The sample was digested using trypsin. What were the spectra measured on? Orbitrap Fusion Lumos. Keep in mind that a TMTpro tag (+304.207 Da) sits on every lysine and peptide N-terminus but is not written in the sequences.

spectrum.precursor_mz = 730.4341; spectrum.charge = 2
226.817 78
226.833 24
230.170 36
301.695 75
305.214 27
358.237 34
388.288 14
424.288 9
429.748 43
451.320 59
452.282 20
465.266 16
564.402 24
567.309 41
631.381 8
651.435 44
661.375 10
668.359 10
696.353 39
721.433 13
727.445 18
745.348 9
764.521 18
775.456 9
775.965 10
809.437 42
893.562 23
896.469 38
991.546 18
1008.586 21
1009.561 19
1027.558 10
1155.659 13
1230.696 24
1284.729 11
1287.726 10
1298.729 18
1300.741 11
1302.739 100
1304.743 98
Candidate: FDELSLK (confidence 0.99)
Modifications: only the fixed ones | Elemental formula: C55[13C]14H112N10[15N]4O19 | Theoretical neutral mass: 1458.8579 Da | Backbone bonds with an ion: 6 of 6 | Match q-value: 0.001 | Measured neutral mass: 1458.854 Da | Order not fixed by the main ion series: none
Annotation: 305.214: intact tag, 424.288: a1+, 451.320: y1+, 452.282: b1+, 564.402: y2+, 567.309: b2+, 651.435: y3+, 668.359: a3+, 696.353: b3+, 721.433: precursor-H2O++, 764.521: y4+, 809.437: b4+, 893.562: y5+, 896.469: b5+, 991.546: b6-H2O+, 1008.586: y6+, 1009.561: b6+